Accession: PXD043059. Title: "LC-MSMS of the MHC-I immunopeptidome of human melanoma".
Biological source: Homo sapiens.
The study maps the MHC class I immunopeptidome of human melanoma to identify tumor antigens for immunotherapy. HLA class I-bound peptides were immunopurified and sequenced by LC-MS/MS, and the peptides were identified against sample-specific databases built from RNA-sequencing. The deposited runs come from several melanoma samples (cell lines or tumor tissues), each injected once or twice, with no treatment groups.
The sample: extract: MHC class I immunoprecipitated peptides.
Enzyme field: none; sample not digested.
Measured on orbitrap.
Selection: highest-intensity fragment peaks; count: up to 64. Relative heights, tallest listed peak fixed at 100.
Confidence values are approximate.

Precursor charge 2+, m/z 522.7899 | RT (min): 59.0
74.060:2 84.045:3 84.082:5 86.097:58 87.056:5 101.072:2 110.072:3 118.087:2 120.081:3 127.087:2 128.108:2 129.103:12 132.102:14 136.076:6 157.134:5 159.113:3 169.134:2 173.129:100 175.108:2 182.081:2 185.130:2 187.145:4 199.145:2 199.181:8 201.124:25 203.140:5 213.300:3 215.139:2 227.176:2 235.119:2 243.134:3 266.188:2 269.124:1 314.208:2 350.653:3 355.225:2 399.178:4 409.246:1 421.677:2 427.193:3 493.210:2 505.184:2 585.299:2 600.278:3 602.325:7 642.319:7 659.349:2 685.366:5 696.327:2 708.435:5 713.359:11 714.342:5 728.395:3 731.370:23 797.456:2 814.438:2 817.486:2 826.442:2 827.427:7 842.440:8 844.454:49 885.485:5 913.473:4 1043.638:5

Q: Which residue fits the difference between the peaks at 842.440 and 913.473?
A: Taking the difference yields 71.033, in agreement with alanine (A), residue mass 71.037.

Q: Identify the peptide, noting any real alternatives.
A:
1) SLLERENAL - 99%

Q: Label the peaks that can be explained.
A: imm. E-H2O (84.045) | imm. L/I (86.097) | imm. N (87.056) | y1 (132.102) | a2 (173.129) | y2-H2O (185.130) | int LL-CO (199.181) | b2 (201.124) | y2 (203.140) | int LE-CO (215.139) | int LL (227.176) | int LE (243.134) | b3 (314.208) | y5-NH3 (585.299) | y5 (602.325) | y6-H2O (713.359) | y6-NH3 (714.342) | b6 (728.395) | y6 (731.370) | a7 (814.438) | y7-H2O (826.442) | y7-NH3 (827.427) | b7 (842.440) | y7 (844.454) | a8 (885.485) | b8 (913.473)

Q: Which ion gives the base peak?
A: The ion a2 accounts for m/z 173.129: the first 2 residues (SL), charge 1+, minus CO.